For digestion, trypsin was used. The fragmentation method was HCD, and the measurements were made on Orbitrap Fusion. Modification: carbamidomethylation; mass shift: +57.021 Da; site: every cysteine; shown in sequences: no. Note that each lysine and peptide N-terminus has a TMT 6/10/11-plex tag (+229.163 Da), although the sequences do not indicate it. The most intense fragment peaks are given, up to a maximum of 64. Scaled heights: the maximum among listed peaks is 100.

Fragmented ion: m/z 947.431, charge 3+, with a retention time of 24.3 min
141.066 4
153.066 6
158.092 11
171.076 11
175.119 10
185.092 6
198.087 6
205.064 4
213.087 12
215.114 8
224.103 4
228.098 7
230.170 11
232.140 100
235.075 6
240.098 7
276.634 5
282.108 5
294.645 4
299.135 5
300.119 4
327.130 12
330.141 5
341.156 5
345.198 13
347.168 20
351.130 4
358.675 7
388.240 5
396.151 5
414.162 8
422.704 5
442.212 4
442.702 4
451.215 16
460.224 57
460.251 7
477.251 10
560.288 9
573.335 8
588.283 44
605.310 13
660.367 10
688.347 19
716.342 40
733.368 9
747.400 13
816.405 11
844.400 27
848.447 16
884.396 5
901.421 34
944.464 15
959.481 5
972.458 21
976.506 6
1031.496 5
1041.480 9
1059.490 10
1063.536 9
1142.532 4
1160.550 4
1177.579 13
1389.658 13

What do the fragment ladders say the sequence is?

Precursor record: m/z 947.431 | charge 3+ | neutral mass 2839.271 Da.

Start at 19.018 (water plus a proton) and follow the y series from the C-terminus:
y1 175.119: +156.101 = R
y2 232.140: +57.021 = G
y3 347.168: +115.028 = D
y4 460.251: +113.083 = L/I
y5 573.335: +113.084 = L/I
y6 660.367: +87.032 = S
y7 747.400: +87.033 = S
y8 848.447: +101.047 = T
y9 976.506: +128.059 = Q
y10 1063.536: +87.030 = S
y11 1177.579: +114.043 = N
y13 1389.658: +212.079 = maybe D + P; order not shown
Beyond the last y ion, up to the whole peptide (MH+): 1450.62 = unidentified residues

Reading the b ions from the N-terminus, with a proton (1.007) as the start:
b1 345.198: +344.191 = D with the terminal +229.16
b2 460.224: +115.026 = D
b3 588.283: +128.059 = Q
b4 716.342: +128.059 = Q
b5 844.400: +128.058 = Q
b6 901.421: +57.021 = G
b7 972.458: +71.037 = A
b8 1059.490: +87.032 = S

b 1059.490 plus y 1389.658 differs from the neutral mass plus two protons by 392.14 = unidentified residues

What the steps support is DDQQQGAS<392.14><212.079>NSQTSSLLDGR; they leave the rest open. L stands for leucine or isoleucine, which have the same mass.

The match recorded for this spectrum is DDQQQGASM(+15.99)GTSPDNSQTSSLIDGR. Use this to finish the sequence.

Gap 392.14 -> M(+15.99)GTS (392.137)
Gap 212.079 -> PD (212.080)
Calculated mass 2839.273 Da; observed 2839.271 Da.

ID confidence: 99%
Assignments: {"175.119": "y1", "232.140": "y2", "347.168": "y3", "460.251": "y4", "573.335": "y5", "660.367": "y6", "747.400": "y7", "848.447": "y8", "976.506": "y9", "1063.536": "y10", "1177.579": "y11", "1389.658": "y13", "345.198": "b1", "460.224": "b2", "588.283": "b3", "716.342": "b4", "844.400": "b5", "901.421": "b6", "972.458": "b7", "1059.490": "b8", "158.092": "y1-17", "215.114": "y2-17", "330.141": "y3-17", "959.481": "y9-17", "1160.550": "y11-17", "442.212": "b2-18", "884.396": "b6-17", "1041.480": "b8-18", "1142.532": "b9-64", "560.288": "a3", "688.347": "a4", "816.405": "a5", "944.464": "a7", "1031.496": "a8", "185.092": "int SP", "205.064": "int M(+15.99)G", "213.087": "int PD", "235.075": "int SM(+15.99)", "282.108": "int SPD-18", "300.119": "int SPD", "327.130": "int PDN", "414.162": "int SPDN", "230.170": "tag ion"}